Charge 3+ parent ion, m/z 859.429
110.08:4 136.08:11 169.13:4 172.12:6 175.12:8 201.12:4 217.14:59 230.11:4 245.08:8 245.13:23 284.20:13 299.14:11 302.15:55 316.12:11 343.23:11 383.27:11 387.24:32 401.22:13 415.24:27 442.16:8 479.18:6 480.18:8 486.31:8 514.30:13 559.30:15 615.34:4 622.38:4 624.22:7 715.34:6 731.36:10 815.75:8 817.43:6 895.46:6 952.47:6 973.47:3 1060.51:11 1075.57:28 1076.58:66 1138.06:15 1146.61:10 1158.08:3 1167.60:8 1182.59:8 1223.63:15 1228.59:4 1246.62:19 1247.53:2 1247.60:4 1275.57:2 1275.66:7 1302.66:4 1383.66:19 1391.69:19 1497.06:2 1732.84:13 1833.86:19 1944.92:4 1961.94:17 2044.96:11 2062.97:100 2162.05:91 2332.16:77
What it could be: {"MLGLVTQTSVYHWSIEGDSEPVK": "very strong"}
Modified residues: none
Elemental formula: C115H178N28O37S
Matched intensity: 70%
Cleavages seen: 15 of 22
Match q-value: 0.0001
Residues the ladder does not order: S9-Y11, I15-E16, G17-D18, S19-E20, P21-K23
Peak identities: 136.08 imm. Y, 201.12 internal VT, 217.14 a2, 245.13 b2, 284.20 internal LGL, 302.15 b3, 343.23 y3, 383.27 internal LGLV, 387.24 a4, 415.24 b4, 486.31 a5, 514.30 b5, 559.30 y5, 615.34 b6, 731.36 y7, 815.75 y22+++, 973.47 y9, 1060.51 y10, 1138.06 y20++, 1158.08 y21-NH3++, 1228.59 y11-H2O, 1246.62 y11, 1383.66 y12, 1732.84 y15, 1833.86 y16, 1944.92 y17-NH3, 1961.94 y17, 2044.96 y18-H2O, 2062.97 y18, 2162.05 y19, 2332.16 y21

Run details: The sample derives from Actinidia chinensis. Sample details: material: extracellular vesicles from pollen; treatment: germinated pollen; medium: germination medium (10% sucrose, boric acid, calcium nitrate). Cleavage enzyme: trypsin. Instrument = TripleTOF 6600.